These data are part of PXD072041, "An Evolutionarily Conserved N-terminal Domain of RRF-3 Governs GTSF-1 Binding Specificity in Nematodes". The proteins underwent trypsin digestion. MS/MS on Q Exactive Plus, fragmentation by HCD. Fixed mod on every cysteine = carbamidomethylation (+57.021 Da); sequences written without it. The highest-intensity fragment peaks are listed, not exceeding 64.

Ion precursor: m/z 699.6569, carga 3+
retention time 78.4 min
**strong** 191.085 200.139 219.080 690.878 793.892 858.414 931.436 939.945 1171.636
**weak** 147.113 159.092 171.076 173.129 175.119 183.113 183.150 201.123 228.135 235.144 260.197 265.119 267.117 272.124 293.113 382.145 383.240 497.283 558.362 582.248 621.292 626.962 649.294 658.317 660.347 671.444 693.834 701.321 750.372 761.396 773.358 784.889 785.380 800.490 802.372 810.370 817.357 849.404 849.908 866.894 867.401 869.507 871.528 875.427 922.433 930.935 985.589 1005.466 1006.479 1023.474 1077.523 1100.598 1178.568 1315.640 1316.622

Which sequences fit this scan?
SMYESLAHTAMNTYNHVK (prob. 99%)

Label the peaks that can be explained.
- y_1, 147.113
- y_3, 383.240
- y_4, 497.283
- y_5, 660.347
- y_6, 761.396
- y_8, 1006.479
- y_9, 1077.523
- y_10, 1178.568
- y_11^2, 658.317
- y_12^2, 693.834
- y_13^2, 750.372
- y_14^2, 793.892
- y_15^2, 858.414
- y_16^2, 939.945
- y_16^3, 626.962
- y_17^2, 1005.466
- b_2, 219.080
- b_3, 382.145
- y_14-H2O^2, 784.889
- y_14-NH3^2, 785.380
- y_15-H2O^2, 849.404
- y_15-NH3^2, 849.908
- y_16-H2O^2, 930.935
- y_16-NH3^2, 931.436
- a_2, 191.085
- int SL-CO, 173.129
- int SL-H2O, 183.113
- int SL, 201.123
- int TY, 265.119
- int YE, 293.113